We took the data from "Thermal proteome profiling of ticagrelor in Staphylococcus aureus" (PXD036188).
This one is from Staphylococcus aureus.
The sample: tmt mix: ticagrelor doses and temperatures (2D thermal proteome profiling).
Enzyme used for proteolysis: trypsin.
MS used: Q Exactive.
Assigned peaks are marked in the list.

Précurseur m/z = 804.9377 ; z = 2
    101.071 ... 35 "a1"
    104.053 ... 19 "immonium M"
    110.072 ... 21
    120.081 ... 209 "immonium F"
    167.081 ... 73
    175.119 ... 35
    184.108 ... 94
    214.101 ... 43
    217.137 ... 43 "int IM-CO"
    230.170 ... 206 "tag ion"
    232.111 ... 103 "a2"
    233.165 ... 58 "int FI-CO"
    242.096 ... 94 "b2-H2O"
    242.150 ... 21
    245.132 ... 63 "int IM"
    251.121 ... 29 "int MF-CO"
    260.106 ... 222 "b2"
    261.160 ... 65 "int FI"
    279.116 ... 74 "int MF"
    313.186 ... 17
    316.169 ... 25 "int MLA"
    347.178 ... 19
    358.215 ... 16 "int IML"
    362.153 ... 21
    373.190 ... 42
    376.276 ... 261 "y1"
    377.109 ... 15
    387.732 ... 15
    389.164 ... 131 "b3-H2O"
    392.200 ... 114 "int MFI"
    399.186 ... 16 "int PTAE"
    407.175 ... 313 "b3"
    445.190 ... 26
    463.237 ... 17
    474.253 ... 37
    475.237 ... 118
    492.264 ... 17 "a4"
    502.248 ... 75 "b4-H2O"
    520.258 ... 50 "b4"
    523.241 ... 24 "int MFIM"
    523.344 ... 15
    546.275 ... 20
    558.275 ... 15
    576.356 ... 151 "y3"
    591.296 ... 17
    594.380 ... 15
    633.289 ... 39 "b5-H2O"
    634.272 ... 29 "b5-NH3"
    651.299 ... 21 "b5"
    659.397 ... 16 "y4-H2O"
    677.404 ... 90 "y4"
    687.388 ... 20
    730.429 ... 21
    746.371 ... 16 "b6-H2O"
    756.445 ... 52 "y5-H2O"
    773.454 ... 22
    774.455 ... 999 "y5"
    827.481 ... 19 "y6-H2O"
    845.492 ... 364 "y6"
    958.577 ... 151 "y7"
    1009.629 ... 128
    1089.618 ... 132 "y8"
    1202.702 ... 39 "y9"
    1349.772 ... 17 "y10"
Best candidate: QMFIMLAPTAEK(+229.16), probability 99%
Modifications: a TMT 6/10/11-plex tag on K12; Calculated monoisotopic mass: 1607.8618 Da; Precursor mass error: -0.6 ppm; Bond coverage: 9 of 11; Source protein: Translation initiation factor IF-3 (infC, P65139); Location: 164-175; Residues whose order the peaks leave open: Q1-M2, A10-E11